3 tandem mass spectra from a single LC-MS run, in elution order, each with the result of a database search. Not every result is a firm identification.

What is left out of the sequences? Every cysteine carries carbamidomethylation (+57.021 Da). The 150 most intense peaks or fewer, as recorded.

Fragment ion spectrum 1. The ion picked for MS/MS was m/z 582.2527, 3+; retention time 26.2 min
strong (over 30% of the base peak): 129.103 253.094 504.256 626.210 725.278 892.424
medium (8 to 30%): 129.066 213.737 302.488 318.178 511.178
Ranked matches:
* DHEEDVQSATEWGNK - 0.55
* DHEEDVQASTEWGNK - 0.35
Assigned peaks under the best match:
626.210  b5
725.278  b6
129.103  y1-H2O
892.424  y8
253.094  b2
504.256  y4
318.178  y3
511.178  b4

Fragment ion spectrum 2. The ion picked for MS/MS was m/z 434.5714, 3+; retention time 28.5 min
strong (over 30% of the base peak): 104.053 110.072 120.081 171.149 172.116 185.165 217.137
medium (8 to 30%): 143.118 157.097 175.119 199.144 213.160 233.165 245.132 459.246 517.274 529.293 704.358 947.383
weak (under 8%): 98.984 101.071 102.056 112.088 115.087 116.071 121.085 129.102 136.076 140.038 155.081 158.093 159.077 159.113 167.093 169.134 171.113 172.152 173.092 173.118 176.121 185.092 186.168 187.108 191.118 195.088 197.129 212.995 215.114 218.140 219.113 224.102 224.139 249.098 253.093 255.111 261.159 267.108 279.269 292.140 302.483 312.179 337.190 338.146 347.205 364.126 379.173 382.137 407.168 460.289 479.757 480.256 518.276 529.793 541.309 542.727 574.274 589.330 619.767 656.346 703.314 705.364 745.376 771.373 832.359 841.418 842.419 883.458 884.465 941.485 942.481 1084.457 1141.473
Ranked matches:
* MIVGLDRPTSGR - 0.90
Molecular formula: C54H96N18O17S | Monoisotopic mass: 1300.6922 Da
Assigned peaks:
217.137  a2
104.053  Imm-M
175.119  y1
245.132  b2
529.293  y10²⁺
517.274  y5
218.140  a2+i
941.485  y9-NH3
112.088  Imm-R-NH3
158.093  y1-NH3
529.793  y10²⁺+i
771.373  y7-NH3
479.757  y9²⁺
884.465  y8-NH3
942.481  y9-NH3+i
656.346  y6-NH3
215.114  y2-NH3
518.276  y5+i
337.190  y6²⁺
480.256  y9²⁺+i
176.121  y1+i

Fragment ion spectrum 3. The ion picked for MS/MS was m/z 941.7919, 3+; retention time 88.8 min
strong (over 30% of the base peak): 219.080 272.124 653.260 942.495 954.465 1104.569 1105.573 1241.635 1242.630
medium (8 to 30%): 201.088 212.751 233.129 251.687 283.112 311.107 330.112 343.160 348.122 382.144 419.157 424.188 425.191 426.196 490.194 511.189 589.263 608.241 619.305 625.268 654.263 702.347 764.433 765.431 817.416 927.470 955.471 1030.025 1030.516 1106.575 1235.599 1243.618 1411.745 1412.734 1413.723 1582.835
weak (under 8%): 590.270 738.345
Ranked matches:
* AAEAM(+15.99)YIPYSEGLGIHPQDSLFLER - 0.90
Molecular formula: C127H191N31O40S | Monoisotopic mass: 2822.3585 Da
Assigned peaks:
1105.573  y9+i
1104.569  y9
1242.630  y10+i
272.124  b3
1241.635  y10
653.260  b6
382.144  int(AM(+15.99)Y)
764.433  y6
1106.575  y9+2i
348.122  int(EAM(+15.99))
330.112  int(EAM(+15.99)-H2O)
343.160  b4
765.431  y6+i
702.347  b7-CH4SO
490.194  b5
424.188  int(M(+15.99)YI)
589.263  b6-CH4SO
654.263  b6+i
426.196  b5-CH4SO
1411.745  y12
625.268  a6
511.189  int(EAM(+15.99)Y)
419.157  int(AEAM(+15.99))
590.270  b6-CH4SO+i

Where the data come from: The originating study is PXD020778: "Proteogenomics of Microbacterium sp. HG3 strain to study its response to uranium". The material is from Microbacterium sp. Sample details: strain: HG3. Digestion enzyme: trypsin. Spectrometer: Q Exactive HF.